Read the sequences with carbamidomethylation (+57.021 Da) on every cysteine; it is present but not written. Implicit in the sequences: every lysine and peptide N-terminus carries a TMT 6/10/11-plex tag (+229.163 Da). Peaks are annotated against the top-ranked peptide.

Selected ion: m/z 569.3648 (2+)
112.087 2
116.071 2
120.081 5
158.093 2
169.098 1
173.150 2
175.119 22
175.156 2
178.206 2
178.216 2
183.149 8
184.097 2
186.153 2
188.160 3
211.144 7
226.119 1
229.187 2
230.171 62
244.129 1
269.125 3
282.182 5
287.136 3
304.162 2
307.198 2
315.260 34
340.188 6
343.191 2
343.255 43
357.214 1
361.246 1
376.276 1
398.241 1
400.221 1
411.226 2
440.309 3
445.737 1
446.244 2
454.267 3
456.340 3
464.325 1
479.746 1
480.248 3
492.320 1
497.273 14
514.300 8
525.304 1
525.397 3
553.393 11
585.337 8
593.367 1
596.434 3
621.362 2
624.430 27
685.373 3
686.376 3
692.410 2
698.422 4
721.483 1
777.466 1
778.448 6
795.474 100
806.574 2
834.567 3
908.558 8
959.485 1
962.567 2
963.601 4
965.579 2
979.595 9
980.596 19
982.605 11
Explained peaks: 175.119 = y1 +R, 304.162 = y2 +E, 514.300 = y4 +PL, 585.337 = y5 +A, 698.422 = y6 +I, 795.474 = y7 +P, 398.241 = y7^2+, 343.255 = b1 +L, 440.309 = b2 +P, 553.393 = b3 +I, 624.430 = b4 +A, 721.483 = b5 +P, 834.567 = b6 +L, 963.601 = b7 +E, 158.093 = y1-NH3, 287.136 = y2-NH3, 400.221 = y3-NH3, 497.273 = y4-NH3, 777.466 = y7-H2O, 778.448 = y7-NH3, 315.260 = a1, 525.397 = a3, 596.434 = a4, 806.574 = a6, 169.098 = internal AP, 183.149 = internal PI-CO, 211.144 = internal PI, 282.182 = internal PIA, 340.188 = internal PLE, 411.226 = internal APLE, 492.320 = internal PIAPL, 621.362 = internal PIAPLE, 112.087 = imm(R-NH3), 230.171 = cleaved tag
Possible peptides:
- LPIAPLER | firm
Modifications: only the fixed ones
Theoretical neutral mass: 1136.7120 Da
Bonds covered: 7 of 7
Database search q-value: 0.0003
From protein: Complement C1s (C1S, A0ABI7YR20)
Location: 593-600
Measured neutral mass: 1136.715 Da
Order taken from the database: none

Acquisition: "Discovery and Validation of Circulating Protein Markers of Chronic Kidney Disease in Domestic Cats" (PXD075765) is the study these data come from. The sample was prepared from Felis catus. The study sought serum protein biomarkers for early detection of chronic kidney disease in domestic cats. Serum from cats with chronic kidney disease and healthy control cats was profiled by shotgun proteomics in two independent cohorts. The enzyme used for digestion was trypsin. Acquired on Orbitrap Fusion Lumos.